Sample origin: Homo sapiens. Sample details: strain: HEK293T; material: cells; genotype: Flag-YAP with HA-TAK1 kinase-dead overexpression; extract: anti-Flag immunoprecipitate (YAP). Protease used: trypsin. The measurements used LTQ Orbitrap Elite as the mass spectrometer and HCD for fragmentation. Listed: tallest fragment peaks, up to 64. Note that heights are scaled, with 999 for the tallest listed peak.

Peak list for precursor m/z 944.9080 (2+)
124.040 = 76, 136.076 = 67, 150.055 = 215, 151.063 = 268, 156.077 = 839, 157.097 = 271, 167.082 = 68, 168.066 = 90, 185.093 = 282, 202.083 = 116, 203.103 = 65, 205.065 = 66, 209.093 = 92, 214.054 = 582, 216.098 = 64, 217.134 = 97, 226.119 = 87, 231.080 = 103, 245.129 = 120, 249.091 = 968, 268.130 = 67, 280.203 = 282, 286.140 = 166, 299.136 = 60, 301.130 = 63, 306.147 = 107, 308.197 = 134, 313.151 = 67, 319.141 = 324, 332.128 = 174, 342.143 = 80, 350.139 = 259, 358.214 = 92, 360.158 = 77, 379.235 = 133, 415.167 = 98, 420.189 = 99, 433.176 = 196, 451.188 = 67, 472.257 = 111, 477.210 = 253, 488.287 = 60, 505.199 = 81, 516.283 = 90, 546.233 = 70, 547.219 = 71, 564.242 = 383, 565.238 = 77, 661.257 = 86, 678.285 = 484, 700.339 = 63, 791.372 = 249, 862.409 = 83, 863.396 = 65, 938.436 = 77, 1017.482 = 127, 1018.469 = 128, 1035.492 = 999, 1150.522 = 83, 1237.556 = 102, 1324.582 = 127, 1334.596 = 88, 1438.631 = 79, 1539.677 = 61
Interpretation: TM[Oxidation]TTNSSDPFLNSGTYH
Match confidence: confident
Also possible: n/a
Precursor mass error: +3.7 ppm; Explained intensity: 69%; Observed mass: 1887.801 Da
Peak annotations: 136.076 [Imm-Y]; 156.077 [y1]; 185.093 [b2-CH4SO]; 202.083 [int. NS]; 203.103 [int. TT]; 216.098 [int. TN]; 217.134 [int. PF-CO]; 231.080 [b2-H2O]; 245.129 [int. PF]; 249.091 [b2]; 286.140 [b3-CH4SO]; 301.130 [y2-H2O]; 319.141 [y2]; 332.128 [b3-H2O]; 350.139 [b3]; 358.214 [int. PFL]; 360.158 [int. DPF]; 420.189 [y3]; 433.176 [b4-H2O]; 451.188 [b4]; 472.257 [int. PFLN]; 477.210 [y4]; 546.233 [y5-H2O]; 547.219 [b5-H2O]; 564.242 [y5]; 661.257 [y6-NH3]; 678.285 [y6]; 791.372 [y7]; 938.436 [y8]; 1017.482 [y9-H2O]; 1018.469 [y9-NH3]; 1035.492 [y9]; 1150.522 [y10]; 1237.556 [y11]; 1324.582 [y12]; 1438.631 [y13]; 1539.677 [y14]